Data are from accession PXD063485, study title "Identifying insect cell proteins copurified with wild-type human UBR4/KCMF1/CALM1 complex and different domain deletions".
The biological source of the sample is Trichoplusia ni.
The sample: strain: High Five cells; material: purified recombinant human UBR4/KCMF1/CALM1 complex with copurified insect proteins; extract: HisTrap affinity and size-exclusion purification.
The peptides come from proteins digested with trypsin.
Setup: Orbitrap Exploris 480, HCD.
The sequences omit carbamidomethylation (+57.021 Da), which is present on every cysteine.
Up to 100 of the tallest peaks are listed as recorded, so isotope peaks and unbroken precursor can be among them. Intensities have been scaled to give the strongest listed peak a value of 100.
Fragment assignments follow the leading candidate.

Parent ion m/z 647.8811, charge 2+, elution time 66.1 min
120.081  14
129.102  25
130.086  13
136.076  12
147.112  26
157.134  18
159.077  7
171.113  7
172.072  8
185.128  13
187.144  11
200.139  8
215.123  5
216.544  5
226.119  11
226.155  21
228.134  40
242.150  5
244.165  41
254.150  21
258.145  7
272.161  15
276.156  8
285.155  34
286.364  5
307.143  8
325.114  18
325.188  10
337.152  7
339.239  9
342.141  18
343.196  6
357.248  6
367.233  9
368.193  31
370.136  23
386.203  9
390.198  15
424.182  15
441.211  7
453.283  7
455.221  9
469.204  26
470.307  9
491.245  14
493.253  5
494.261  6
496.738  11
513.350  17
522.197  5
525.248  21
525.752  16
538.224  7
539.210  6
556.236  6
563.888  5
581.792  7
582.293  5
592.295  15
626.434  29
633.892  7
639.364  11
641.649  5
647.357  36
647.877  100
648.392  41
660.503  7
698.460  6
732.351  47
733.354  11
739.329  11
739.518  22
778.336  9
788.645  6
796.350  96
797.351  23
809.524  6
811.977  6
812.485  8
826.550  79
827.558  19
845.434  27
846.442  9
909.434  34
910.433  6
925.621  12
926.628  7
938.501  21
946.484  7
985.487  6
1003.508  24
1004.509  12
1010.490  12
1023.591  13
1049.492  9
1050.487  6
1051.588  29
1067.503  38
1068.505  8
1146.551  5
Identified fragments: y(1) +K = 147.112; y(2) +P = 244.165; y(3) +L = 357.248; y(4) +R = 513.350; y(5) +L = 626.434; y(6) +L = 739.518; y(7) +S = 826.550; y(8) +V = 925.621; b(4) = 370.136; b(5) +V = 469.204; b(6) +S = 556.236; b(9) +LLR = 938.501; b(10) +L = 1051.588; y(1)-H2O = 129.102; y(1)-NH3 = 130.086; y(2)-H2O = 226.155; y(3)-H2O = 339.239; y(7)-NH3 = 809.524; b(6)-H2O = 538.224; b(6)-NH3 = 539.210; a(4) = 342.141; a(5) = 441.211; a(10) = 1023.591; prec-NH3 2+ = 639.364; prec 2+ = 647.877; SLLR internal = 470.307; y(7) M+1 = 827.558; y(8) M+1 = 926.628
Top hit: (-18.01)-ESGNVSLLRLPK
Match confidence: 40%
Next best: something unlisted, 60%
Observed mass: 1293.748 Da